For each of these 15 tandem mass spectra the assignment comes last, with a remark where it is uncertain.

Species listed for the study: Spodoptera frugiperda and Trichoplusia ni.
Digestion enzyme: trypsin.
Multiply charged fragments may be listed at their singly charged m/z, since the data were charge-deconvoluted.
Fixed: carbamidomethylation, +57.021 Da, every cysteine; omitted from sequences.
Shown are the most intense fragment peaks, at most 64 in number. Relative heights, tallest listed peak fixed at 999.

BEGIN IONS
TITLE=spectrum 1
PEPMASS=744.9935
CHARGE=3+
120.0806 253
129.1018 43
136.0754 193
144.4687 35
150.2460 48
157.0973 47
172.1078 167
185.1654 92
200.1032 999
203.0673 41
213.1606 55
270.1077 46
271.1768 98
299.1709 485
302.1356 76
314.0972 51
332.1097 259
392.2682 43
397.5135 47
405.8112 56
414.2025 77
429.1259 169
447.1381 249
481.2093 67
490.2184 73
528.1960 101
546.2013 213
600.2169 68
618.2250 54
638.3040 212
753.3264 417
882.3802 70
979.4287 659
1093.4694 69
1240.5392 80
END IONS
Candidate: LVPGDTCSYFNPEDGGWYR (confidence 90%)
Peak assignments: 979.4287 y8; 753.3264 y6; 120.0806 immonium F; 638.3040 y5; 136.0754 immonium Y; 185.1654 a2; 1240.5392 y10; 490.2184 y8^2; 882.3802 y7; 1093.4694 y9; 481.2093 y8-H2O^2; 213.1606 b2; 270.1077 int(PGD)

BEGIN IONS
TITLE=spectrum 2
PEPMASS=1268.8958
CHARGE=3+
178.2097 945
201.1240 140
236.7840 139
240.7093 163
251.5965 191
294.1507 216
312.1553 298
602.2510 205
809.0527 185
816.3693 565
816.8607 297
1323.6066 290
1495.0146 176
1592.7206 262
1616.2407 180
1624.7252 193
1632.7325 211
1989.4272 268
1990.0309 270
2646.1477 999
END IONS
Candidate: unknown

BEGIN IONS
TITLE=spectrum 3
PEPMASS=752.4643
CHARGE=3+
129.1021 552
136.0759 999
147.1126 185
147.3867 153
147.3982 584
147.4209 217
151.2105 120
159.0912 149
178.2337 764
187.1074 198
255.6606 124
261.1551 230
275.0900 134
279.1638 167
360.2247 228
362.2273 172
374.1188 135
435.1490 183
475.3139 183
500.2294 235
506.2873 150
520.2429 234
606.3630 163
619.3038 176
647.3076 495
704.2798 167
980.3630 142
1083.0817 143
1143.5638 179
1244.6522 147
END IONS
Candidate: none found

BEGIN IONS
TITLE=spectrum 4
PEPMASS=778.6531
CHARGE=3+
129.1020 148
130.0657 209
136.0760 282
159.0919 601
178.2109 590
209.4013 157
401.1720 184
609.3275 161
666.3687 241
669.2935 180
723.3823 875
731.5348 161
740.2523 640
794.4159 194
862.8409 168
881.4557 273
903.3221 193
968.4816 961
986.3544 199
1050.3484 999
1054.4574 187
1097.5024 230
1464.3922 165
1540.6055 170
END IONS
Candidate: unassigned

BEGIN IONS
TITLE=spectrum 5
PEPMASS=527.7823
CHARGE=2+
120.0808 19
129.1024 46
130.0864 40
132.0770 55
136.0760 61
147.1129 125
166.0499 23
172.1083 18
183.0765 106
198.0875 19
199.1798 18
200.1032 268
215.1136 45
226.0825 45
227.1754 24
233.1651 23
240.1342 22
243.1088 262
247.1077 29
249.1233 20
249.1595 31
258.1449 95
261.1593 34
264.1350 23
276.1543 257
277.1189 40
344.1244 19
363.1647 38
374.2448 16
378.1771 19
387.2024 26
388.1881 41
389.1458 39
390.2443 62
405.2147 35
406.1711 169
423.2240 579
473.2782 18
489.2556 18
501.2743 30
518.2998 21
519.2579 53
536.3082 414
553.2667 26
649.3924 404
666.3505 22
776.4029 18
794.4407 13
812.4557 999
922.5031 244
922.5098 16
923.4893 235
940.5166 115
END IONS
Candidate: FKENLFEK (confidence 75%)
Peak assignments: 423.2240 y3; 536.3082 y4; 276.1543 y2; 147.1129 y1; 258.1449 y2-H2O; 519.2579 b4; 129.1024 y1-H2O; 388.1881 b3-NH3; 130.0864 y1-NH3; 405.2147 b3; 387.2024 b3-H2O; 518.2998 y4-H2O; 120.0808 immonium F

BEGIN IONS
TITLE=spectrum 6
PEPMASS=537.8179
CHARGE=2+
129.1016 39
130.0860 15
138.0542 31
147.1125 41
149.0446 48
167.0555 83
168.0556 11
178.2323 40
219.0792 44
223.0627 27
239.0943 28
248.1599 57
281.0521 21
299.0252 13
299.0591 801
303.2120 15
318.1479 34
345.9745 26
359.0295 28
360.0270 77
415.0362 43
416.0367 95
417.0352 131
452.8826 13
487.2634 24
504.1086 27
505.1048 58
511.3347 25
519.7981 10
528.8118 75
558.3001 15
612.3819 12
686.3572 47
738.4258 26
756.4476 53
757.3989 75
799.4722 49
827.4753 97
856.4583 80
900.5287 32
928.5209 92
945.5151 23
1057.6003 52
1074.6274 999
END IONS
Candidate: RQLITGSATK (confidence 90%)
Peak assignments: 1074.6274 p; 827.4753 b8; 928.5209 b9; 528.8118 p-H2O^2; 248.1599 y2; 799.4722 a8; 147.1125 y1; 129.1016 y1-H2O; 900.5287 a9; 738.4258 b7-H2O; 511.3347 b4; 130.0860 y1-NH3; 612.3819 b5

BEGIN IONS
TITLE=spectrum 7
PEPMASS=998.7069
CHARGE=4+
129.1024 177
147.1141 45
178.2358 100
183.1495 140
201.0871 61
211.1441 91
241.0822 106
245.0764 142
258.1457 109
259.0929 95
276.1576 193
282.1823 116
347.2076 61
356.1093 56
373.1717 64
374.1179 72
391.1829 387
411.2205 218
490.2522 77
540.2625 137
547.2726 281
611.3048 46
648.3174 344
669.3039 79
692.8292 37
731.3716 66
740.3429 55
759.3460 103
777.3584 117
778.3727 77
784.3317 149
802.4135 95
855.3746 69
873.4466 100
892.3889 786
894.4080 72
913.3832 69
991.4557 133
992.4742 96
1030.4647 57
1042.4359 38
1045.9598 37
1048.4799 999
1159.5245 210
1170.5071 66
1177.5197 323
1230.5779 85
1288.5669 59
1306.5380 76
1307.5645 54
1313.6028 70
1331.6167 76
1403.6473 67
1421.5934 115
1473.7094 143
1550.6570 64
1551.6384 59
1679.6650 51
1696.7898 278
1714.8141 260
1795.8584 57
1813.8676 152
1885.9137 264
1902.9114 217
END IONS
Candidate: FKAPESAAAGNDATAAGTTVAPIAEEEDEEGVDETGVDEK (confidence 99%)
Peak assignments: 1048.4799 y10; 892.3889 y8; 391.1829 y3; 648.3174 y6; 1177.5197 y11; 547.2726 y5; 1885.9137 b21-NH3; 1714.8141 b19-H2O; 411.2205 int(PIAE); 1902.9114 b21; 1159.5245 b12; 276.1576 y2; 129.1024 y1-H2O; 1813.8676 b20-H2O; 1473.7094 b16; 245.0764 int(ED); 183.1495 int(PI-CO); 540.2625 int(PIAEE); 991.4557 y9; 777.3584 y7; 282.1823 int(API); 1421.5934 y13; 258.1457 y2-H2O; 241.0822 int(EE-H2O); 759.3460 y7-H2O; 873.4466 b9; 259.0929 int(EE); 802.4135 b8; 211.1441 int(PI); 1230.5779 b13; 490.2522 y4; 1331.6167 b14; 374.1179 int(EED); 1313.6028 b14-H2O; 731.3716 b7; 373.1717 y3-H2O; 1550.6570 y14; 201.0871 int(AE); 347.2076 b3; 1288.5669 y12-H2O; 1030.4647 y10-H2O; 356.1093 int(EED-H2O); 1679.6650 y15; 147.1141 y1; 692.8292 b15-H2O^2

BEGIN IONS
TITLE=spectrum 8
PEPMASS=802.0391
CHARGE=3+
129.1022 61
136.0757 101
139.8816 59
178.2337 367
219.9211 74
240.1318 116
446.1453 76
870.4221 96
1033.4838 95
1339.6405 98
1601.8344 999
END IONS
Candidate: SDENILIEAQEEYSADSTVYK (confidence 60%)
Peak assignments: 136.0757 immonium Y; 870.4221 y8; 1033.4838 y9; 446.1453 b4; 129.1022 y1-H2O

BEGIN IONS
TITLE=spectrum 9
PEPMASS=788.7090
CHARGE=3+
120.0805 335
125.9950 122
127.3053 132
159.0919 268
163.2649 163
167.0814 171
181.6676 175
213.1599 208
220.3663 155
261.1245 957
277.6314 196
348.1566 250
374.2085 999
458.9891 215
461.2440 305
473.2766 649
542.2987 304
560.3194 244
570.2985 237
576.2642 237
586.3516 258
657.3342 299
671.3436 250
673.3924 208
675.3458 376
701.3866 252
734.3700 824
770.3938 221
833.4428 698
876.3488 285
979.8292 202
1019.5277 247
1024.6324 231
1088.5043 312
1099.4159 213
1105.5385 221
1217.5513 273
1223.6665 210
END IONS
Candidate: DMEREQSLVEQWVSLTEER (confidence 90%)
Peak assignments: 734.3700 y6; 833.4428 y7; 1088.5043 b9; 876.3488 b7; 1217.5513 b10; 159.0919 immonium W; 1019.5277 y8

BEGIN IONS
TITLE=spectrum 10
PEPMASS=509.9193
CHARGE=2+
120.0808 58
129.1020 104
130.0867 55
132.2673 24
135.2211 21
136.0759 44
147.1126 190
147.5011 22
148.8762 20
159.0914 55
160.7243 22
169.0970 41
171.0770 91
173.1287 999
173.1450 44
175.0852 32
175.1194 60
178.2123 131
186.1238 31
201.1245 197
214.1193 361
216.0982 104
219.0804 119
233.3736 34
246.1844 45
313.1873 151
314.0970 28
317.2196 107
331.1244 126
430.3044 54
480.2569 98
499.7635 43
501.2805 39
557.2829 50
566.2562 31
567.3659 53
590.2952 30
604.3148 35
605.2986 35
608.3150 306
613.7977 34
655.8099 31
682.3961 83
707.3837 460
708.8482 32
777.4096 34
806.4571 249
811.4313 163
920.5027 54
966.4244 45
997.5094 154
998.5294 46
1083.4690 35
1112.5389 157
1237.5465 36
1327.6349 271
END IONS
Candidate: unidentified

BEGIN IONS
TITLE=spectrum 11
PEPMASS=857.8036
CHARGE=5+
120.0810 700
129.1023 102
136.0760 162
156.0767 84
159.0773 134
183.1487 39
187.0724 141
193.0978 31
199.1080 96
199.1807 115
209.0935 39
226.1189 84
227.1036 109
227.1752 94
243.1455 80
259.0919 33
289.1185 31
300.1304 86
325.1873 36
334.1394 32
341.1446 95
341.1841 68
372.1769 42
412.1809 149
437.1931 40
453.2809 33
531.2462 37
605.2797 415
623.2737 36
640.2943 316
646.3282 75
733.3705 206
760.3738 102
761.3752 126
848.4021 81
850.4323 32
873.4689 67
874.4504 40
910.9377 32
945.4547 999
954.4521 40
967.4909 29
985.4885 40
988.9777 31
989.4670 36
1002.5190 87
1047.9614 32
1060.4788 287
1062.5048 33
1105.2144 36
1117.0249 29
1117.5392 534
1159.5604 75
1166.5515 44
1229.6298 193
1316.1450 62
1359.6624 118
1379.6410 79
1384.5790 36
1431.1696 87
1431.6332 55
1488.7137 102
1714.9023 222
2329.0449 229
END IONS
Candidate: DAFPENALDPINKPTFWPHTEDEQLGYVDPDKPAHSGH (confidence 90%)
Peak assignments: 945.4547 y9; 120.0810 immonium F; 605.2797 y6; 640.2943 int(PENALD); 1060.4788 y10; 2329.0449 y21; 733.3705 y7; 136.0760 immonium Y; 412.1809 int(PENA); 187.0724 b2; 159.0773 a2; 227.1036 int(PE); 199.1080 int(PT); 341.1446 int(PEN); 300.1304 y3; 156.0767 y1; 848.4021 y8; 243.1455 int(NK); 1379.6410 y13; 1159.5604 y11; 646.3282 int(PDKPAH); 341.1841 int(PDK); 1166.5515 b11-NH3; 437.1931 y4; 209.0935 int(PE-H2O); 325.1873 int(PIN); 453.2809 int(PINK); 1047.9614 y19^2; 334.1394 b3

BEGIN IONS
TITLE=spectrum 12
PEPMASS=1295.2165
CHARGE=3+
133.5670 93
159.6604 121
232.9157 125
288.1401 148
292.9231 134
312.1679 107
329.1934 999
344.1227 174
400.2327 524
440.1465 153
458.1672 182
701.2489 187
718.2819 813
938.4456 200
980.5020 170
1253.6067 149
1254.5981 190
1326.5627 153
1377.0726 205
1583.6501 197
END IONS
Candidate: (+42.01)-ANNDNFAQDVTDNQLNGNAENGGGDTQEHNSAEAPGR (confidence 60%)
Peak assignments: 329.1934 y3; 718.2819 b6; 400.2327 y4; 1377.0726 y27^2; 938.4456 y9; 701.2489 b6-NH3; 458.1672 int(NNDN); 344.1227 int(NND); 440.1465 b4-NH3; 1326.5627 y26^2; 312.1679 y3-NH3

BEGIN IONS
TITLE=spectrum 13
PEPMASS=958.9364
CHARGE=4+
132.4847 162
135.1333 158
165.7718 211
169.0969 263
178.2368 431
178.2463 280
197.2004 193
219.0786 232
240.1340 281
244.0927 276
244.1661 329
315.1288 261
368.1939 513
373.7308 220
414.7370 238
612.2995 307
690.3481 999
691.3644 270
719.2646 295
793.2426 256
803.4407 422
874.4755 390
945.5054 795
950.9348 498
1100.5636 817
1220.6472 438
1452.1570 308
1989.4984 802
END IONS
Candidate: AM(+15.99)AGGDEAAGGEAGADSAEPAAQPATDQVQFAALGELM(+15.99)PK (confidence 60%)
Peak assignments: 690.3481 y6; 945.5054 y9; 368.1939 int(PAAQ); 1220.6472 y11; 803.4407 y7; 874.4755 y8; 244.1661 y2; 612.2995 int(PATDQV); 719.2646 b8; 240.1340 int(PAA); 244.0927 int(GGE); 315.1288 int(AGGE); 219.0786 b2

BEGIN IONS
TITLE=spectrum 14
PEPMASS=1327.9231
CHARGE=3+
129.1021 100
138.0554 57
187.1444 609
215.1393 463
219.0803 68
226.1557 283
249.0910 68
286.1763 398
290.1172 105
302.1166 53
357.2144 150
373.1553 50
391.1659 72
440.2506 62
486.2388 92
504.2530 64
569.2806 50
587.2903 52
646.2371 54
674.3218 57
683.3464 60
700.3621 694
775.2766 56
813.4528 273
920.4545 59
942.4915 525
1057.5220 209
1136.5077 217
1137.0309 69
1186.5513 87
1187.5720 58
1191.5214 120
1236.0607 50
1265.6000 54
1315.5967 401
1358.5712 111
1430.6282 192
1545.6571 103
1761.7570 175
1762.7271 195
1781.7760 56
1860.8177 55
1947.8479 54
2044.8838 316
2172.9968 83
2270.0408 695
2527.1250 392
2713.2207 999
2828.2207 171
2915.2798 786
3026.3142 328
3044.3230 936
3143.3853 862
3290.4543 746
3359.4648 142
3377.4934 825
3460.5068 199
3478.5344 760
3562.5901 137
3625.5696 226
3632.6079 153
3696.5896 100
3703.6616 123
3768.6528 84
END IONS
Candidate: TLAAM(+15.99)TSFVESDGEGAEPKPSVSEDDEEDELPARDEL (confidence 99%)
Peak assignments: 2713.2207 y25; 3044.3230 y28; 3143.3853 y29; 3377.4934 y31; 2915.2798 y27; 3478.5344 y32; 3290.4543 y30; 2270.0408 y20; 700.3621 y6; 187.1444 a2; 942.4915 y8; 215.1393 b2; 1315.5967 y11; 286.1763 b3; 2527.1250 y23; 3026.3142 y28-H2O; 2044.8838 y18; 226.1557 int(PK); 813.4528 y7; 3625.5696 y33; 1057.5220 y9; 3460.5068 y32-H2O; 1430.6282 y12; 1761.7570 y15; 2828.2207 y26; 3632.6079 y34-CH4SO; 357.2144 b4; 3359.4648 y31-H2O; 3703.6616 b35-H2O; 1191.5214 y21-NH3^2; 290.1172 int(AAM(+15.99)); 1545.6571 y13; 3696.5896 y34; 486.2388 b5-H2O; 1186.5513 y10; 2172.9968 y19; 391.1659 int(AAM(+15.99)T); 219.0803 int(AM(+15.99)); 249.0910 int(M(+15.99)T); 504.2530 b5; 440.2506 b5-CH4SO; 683.3464 y6-NH3; 920.4545 b9-H2O; 674.3218 b7-H2O; 1860.8177 y16; 1947.8479 y17; 587.2903 b6-H2O

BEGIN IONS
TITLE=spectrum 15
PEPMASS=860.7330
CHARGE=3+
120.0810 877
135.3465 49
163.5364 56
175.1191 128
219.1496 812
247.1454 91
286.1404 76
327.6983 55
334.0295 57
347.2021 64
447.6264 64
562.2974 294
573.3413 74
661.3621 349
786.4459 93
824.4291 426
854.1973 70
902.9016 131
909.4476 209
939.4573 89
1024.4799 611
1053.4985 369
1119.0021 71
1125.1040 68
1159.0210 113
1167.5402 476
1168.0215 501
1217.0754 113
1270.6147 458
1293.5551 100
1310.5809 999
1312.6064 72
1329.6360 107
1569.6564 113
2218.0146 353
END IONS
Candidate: unassigned